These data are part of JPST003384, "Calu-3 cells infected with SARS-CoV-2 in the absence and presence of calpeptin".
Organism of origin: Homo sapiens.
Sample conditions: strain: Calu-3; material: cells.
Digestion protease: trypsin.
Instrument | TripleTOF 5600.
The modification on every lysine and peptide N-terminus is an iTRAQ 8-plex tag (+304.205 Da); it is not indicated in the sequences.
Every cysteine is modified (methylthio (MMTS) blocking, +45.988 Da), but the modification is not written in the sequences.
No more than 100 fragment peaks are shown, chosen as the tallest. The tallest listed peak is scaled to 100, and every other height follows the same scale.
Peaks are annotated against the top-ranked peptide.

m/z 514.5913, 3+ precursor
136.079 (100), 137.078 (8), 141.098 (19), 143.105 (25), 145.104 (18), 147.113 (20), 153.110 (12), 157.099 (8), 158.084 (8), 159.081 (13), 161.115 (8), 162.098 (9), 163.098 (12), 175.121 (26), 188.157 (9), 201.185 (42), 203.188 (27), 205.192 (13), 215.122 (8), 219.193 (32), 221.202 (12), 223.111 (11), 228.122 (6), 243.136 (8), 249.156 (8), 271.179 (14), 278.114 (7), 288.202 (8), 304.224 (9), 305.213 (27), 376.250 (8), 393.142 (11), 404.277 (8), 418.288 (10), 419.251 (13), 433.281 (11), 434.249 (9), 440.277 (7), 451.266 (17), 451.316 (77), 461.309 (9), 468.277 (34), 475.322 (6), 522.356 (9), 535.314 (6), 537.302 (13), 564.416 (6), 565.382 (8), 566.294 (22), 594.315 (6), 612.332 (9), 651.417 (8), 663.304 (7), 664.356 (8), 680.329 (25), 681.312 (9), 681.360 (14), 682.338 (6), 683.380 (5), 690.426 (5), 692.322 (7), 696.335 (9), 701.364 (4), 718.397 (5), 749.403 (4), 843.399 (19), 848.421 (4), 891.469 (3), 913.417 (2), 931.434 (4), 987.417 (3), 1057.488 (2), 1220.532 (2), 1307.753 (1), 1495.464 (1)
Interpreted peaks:
  136.08 Imm-Y
  175.12 y1
  271.18 y2-NH3
  288.20 y2
  305.21 intact tag
  393.14 internal-YND
  440.28 a1
  451.27 y3
  468.28 b1
  537.30 b2-H2O
  566.29 y4
  594.32 b3-H2O
  612.33 b3
  663.30 y5-NH3
  680.33 y5
  681.36 b4-H2O
  843.40 y6
  913.42 y7-NH3
Plausible peptides:
1. YSGSYNDYLR (99%)
Bonds covered: 8 of 9 | Organism: Homo sapiens | Measured neutral mass: 1540.752 Da | Residues whose order the peaks leave open: S2-G3